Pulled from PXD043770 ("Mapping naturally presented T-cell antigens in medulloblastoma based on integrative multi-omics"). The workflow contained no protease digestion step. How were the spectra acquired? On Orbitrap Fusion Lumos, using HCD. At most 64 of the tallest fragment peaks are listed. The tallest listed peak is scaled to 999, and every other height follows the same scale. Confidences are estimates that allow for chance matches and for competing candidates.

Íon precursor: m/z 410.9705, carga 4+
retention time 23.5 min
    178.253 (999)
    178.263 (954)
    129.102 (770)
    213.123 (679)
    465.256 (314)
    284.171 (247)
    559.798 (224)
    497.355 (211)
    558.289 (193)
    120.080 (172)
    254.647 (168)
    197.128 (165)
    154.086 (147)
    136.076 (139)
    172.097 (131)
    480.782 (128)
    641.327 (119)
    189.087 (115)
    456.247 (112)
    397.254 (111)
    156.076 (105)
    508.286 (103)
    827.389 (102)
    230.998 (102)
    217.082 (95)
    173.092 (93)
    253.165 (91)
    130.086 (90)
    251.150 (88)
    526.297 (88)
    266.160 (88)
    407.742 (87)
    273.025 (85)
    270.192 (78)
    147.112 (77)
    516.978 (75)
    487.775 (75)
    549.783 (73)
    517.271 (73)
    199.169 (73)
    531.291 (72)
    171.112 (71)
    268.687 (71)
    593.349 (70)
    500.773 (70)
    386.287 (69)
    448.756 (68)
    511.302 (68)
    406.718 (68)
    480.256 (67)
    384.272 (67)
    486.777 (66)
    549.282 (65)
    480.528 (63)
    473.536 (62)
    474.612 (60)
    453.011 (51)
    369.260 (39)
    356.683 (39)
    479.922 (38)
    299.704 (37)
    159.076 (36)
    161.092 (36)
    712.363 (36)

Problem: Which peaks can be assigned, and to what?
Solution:
129.102 → y1-H2O
130.086 → y1-NH3
147.112 → y1
253.165 → b2-NH3
254.647 → y4-H2O^2+
266.160 → y2-H2O
270.192 → b2
284.171 → y2
299.704 → b5^2+
356.683 → y6^2+
369.260 → b3
384.272 → internal RVK
397.254 → y3
406.718 → precursor-NH3^4+
407.742 → b7^2+
456.247 → b8-H2O^2+
465.256 → b8^2+
497.355 → b4
500.773 → b9^2+
508.286 → y4-H2O
526.297 → y4
549.282 → b10-H2O^2+
549.783 → b10-H2O^2+ M+1
558.289 → b10^2+
641.327 → y5
712.363 → y6
827.389 → y7

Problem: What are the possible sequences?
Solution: IRVKTSEDADELHK
Probability: 99%

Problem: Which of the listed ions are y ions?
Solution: y1, y2, y3, y4, y5, y6 and y7.